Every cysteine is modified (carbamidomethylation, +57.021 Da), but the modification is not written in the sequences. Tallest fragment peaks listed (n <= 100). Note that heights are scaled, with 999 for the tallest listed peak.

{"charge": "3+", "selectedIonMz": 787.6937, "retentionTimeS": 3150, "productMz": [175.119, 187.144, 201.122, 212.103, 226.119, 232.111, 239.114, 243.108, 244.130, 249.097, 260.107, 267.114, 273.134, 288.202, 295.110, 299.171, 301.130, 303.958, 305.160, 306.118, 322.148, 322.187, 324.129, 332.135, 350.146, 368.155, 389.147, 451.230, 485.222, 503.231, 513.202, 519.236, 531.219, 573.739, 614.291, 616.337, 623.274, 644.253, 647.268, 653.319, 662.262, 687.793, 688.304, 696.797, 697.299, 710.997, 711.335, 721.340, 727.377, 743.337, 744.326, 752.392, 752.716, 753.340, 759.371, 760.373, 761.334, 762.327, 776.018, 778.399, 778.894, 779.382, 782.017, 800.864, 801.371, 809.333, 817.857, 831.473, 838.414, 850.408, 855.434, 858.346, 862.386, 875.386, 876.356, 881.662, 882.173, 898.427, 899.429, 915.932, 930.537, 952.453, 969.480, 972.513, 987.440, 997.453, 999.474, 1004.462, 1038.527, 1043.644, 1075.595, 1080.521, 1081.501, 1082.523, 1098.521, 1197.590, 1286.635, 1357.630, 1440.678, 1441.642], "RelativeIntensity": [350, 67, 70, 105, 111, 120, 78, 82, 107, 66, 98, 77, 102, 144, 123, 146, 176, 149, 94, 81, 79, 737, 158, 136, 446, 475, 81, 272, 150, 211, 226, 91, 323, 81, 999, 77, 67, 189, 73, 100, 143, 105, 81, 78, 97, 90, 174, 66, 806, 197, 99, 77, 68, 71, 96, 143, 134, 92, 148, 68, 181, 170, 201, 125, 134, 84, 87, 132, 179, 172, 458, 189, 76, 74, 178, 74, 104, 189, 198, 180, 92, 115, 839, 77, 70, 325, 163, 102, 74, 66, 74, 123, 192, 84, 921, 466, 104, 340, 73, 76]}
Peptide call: ETHYMVDKCVENQIYEFR (almost certain, 99%)
Elemental formula: C103H153N27O33S2 | Calculated mass: 2360.0566 Da | Mass error: +1.2 ppm | Explained intensity: 72% | Backbone bonds with an ion: 16 of 17 | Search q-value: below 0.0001 | Protein: Titin (Ttn, A2ASS6) | Precursor neutral mass: 2360.059 Da | Stretches of unproven order: E1-T2
Peaks accounted for: [(175.119, "y1"), (322.187, "y2"), (451.230, "y3"), (226.119, "y3++"), (614.291, "y4"), (727.377, "y5"), (855.434, "y6"), (969.480, "y7"), (1098.521, "y8"), (1197.590, "y9"), (1357.630, "y10"), (800.864, "y12++"), (850.408, "y13++"), (915.932, "y14++"), (997.453, "y15++"), (710.997, "y16+++"), (368.155, "b3"), (531.219, "b4"), (662.262, "b5"), (761.334, "b6"), (876.356, "b7"), (1004.462, "b8"), (696.797, "b11++"), (817.857, "b13++"), (305.160, "y2-NH3"), (838.414, "y6-NH3"), (952.453, "y7-NH3"), (1080.521, "y8-H2O"), (1081.501, "y8-NH3"), (350.146, "b3-H2O"), (513.202, "b4-H2O"), (644.253, "b5-H2O"), (858.346, "b7-H2O"), (987.440, "b8-NH3"), (573.739, "b9-H2O++"), (623.274, "b10-H2O++"), (687.793, "b11-H2O++"), (809.333, "b13-NH3++"), (782.017, "parent-NH3+++"), (232.111, "internal CV-CO"), (239.114, "internal TH"), (243.108, "internal NQ"), (244.130, "internal DK"), (260.107, "internal CV"), (267.114, "internal YM-CO"), (273.134, "internal HY-CO"), (295.110, "internal YM"), (301.130, "internal HY"), (389.147, "internal CVE"), (503.231, "internal VDKC"), (697.299, "b11++ isotope"), (711.335, "y16+++ isotope"), (801.371, "y12++ isotope")]

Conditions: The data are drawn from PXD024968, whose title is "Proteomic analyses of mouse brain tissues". Species sampled: Mus musculus. The digesting enzyme was trypsin. Spectra were recorded on Q Exactive HF using HCD fragmentation.